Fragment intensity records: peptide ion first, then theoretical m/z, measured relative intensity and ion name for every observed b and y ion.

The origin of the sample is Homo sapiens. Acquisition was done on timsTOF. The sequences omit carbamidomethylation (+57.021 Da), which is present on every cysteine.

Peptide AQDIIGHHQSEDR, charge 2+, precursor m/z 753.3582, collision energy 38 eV
1306.613 52 <y11>,
1087.528 50 <b10>,
1078.502 12 <y9>,
965.418 100 <y8>,
908.397 58 <y7>,
872.437 66 <b8>,
771.338 58 <y6>,
735.378 74 <b7>,
634.279 49 <y5>,
541.298 66 <b5>,
428.214 78 <b4>,
315.130 60 <b3>

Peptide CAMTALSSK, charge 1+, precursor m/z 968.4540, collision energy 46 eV
648.284 73 <b6>,
606.346 44 <y6>,
535.200 44 <b5>,
505.298 50 <y5>,
434.261 100 <y4>

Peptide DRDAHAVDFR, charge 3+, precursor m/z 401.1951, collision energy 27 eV
744.379 7 <y6>,
666.295 22 <b6>,
607.320 100 <y5>,
595.258 34 <b5>,
536.283 8 <y4>,
458.199 57 <b4>,
440.699 30 <b8^2>,
437.214 21 <y3>,
408.212 26 <y7^2>,
387.162 48 <b3>,
372.693 52 <y6^2>,
333.651 30 <b6^2>,
322.187 72 <y2>,
298.133 28 <b5^2>,
272.135 21 <b2>

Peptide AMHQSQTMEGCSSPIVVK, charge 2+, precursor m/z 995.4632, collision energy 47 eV
1307.633 42 <y12>,
1075.545 96 <y10>,
946.503 60 <y9>,
915.381 28 <b8>,
729.451 58 <y7>,
555.386 92 <y5>,
468.202 60 <b4>,
345.250 100 <y3>

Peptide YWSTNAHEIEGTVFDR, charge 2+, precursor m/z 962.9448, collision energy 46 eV
1273.617 58 <y11>,
1231.538 12 <b10>,
1202.580 11 <y10>,
1065.521 12 <y9>,
989.411 65 <b8>,
936.479 62 <y8>,
723.310 34 <b6>,
694.352 44 <y6>,
536.283 100 <y4>,
350.150 69 <b2>